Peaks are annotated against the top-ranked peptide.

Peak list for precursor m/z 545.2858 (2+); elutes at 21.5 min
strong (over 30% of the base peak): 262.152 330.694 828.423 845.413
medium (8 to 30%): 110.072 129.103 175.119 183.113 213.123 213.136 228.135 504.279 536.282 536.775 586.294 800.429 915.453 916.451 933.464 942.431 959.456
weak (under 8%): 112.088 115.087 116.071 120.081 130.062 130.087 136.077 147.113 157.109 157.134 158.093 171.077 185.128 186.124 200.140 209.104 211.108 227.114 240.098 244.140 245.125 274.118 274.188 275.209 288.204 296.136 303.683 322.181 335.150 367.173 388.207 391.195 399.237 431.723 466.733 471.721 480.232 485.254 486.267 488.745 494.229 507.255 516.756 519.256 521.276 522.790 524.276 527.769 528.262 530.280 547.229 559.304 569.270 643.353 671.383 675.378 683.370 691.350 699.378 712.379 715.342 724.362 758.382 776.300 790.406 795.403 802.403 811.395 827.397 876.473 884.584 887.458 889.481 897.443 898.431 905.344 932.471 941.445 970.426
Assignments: 112.088 [imm R-NH3], 157.109 [y1-H2O], 158.093 [y1-NH3], 175.119 [y1], 200.140 [a2], 211.108 [b2-NH3], 228.135 [b2], 244.140 [y2-H2O], 245.125 [y2-NH3], 262.152 [y2], 322.181 [y5-NH3^2], 330.694 [y5^2], 388.207 [y6^2], 391.195 [y3], 399.237 [int RLE], 431.723 [y7^2], 480.232 [y8-NH3^2], 486.267 [y4-H2O], 488.745 [y8^2], 504.279 [y4], 536.282 [precursor-H2O^2], 536.775 [precursor-NH3^2], 569.270 [b5-NH3], 586.294 [b5], 643.353 [y5-NH3], 671.383 [a6], 699.378 [b6], 758.382 [y6-NH3], 800.429 [a7], 811.395 [b7-NH3], 828.423 [b7], 845.413 [y7-NH3], 887.458 [a8], 897.443 [b8-H2O], 898.431 [b8-NH3], 915.453 [b8], 916.451 [b8 iso1], 959.456 [y8-NH3]
Suggested sequence: LNSDRLESR 99%
Mods: none; Molecular formula: C43H76N16O17; Error: -0.4 ppm; Intensity explained: 69%; Backbone bonds with an ion: 8 of 8; Precursor neutral mass: 1088.557 Da; Residues the ladder does not order: none
Further peaks fit a co-eluting peptide: SAHAGTYEVR, charge 2, m/z 545.77; its peaks: 274.188 [y2], 296.136 [b3], 367.173 [b4], 724.362 [y6], 795.403 [y7]

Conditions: Antibody cross-linked to CNBr-activated Sepharose 4B, pull-down from membrane or nuclear extracts; target band excised from Coomassie-stained SDS-PAGE, in-gel digested; LC-MS/MS on Q Exactive or LTQ Orbitrap Velos. Experimental condition: material: SDS-PAGE gel band of immunoprecipitate; treatment: immunoprecipitation with monoclonal antibody; extract: antibody pull-down, in-gel digest. Proteins were subjected to digestion with trypsin. MS2 fragmentation method: HCD.